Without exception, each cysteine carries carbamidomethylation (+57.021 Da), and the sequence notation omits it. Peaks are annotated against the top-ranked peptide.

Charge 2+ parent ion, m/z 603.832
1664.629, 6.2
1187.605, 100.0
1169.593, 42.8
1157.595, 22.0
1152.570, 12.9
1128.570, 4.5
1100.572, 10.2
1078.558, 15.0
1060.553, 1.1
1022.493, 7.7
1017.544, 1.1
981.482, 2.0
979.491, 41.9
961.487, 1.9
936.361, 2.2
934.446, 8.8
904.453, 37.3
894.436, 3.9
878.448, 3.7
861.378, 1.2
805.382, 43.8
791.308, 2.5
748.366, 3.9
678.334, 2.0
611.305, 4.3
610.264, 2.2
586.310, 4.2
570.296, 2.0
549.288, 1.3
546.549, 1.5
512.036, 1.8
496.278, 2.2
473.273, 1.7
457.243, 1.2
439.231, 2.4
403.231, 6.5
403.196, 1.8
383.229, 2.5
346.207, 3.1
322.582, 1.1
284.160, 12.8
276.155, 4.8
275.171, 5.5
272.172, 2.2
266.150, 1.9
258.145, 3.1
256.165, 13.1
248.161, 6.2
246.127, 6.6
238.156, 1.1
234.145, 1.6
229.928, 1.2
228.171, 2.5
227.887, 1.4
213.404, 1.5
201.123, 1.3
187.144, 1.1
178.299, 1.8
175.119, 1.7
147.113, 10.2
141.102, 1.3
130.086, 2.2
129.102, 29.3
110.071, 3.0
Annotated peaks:
m/z 147.113: y1 +K
m/z 276.155: y2 +E
m/z 549.288: y5 +TAT
m/z 678.334: y6 +E
m/z 878.448: y8 +SL
m/z 979.491: y9 +T
m/z 1078.558: y10 +V
m/z 228.171: b2 +KV
m/z 1060.553: b10
m/z 129.102: y1-H2O
m/z 130.086: y1-NH3
m/z 258.145: y2-H2O
m/z 961.487: y9-H2O
m/z 256.165: b5-H2O++
Sequence: KVTSLETATEK (99%)
Chemical formula: C51H91N13O20; Calculated mass: 1205.6503 Da; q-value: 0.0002; Observed mass: 1205.649 Da; Order taken from the database: S4-L5, T7-T9

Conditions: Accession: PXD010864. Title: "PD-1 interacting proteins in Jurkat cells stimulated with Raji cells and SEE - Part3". Source organism: Homo sapiens. Digestion was done with trypsin. Measured on Orbitrap Fusion Lumos. The software merged each recognised isotope cluster into one peak at charge 1.